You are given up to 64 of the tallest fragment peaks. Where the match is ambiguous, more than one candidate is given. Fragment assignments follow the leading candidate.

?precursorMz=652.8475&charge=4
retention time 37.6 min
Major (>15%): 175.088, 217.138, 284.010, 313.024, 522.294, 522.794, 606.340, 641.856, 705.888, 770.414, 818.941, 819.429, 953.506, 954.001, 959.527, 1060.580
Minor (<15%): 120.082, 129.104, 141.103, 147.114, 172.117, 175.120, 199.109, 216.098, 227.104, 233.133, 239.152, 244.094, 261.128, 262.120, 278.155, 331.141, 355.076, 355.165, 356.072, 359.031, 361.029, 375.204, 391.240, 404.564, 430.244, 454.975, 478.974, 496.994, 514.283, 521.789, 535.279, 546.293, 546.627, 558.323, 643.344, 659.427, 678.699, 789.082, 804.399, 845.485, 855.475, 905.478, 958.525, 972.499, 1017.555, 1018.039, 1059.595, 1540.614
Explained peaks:
y11++	606.340
y18++ M+1	954.001
y12++	641.856
y13++	705.888
y15++	818.941
y18++	953.506
y9++ M+1	522.794
y9++	522.294
y14++	770.414
b8	972.499
PT internal	199.109
y1	175.120
y15+++	546.293
a2	233.133
PEQ internal	355.165
y19+++	678.699
PE internal	227.104
y11+++	404.564
y19++	1017.555
b9++	535.279
b2	261.128
Top hit: M[Oxidation]LWQKPTAPEQAPAPARPYQGVR
Confidence in the match: strong
Monoisotopic mass: 2607.3380 Da | Precursor error: +8.8 ppm | From protein: POU domain class 2-associating factor 1 (POU2AF1, Q16633) | Location: 1-23 | Precursor neutral mass: 2607.361 Da

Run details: The sample was taken from Homo sapiens. The sample was digested using trypsin. These are HCD spectra.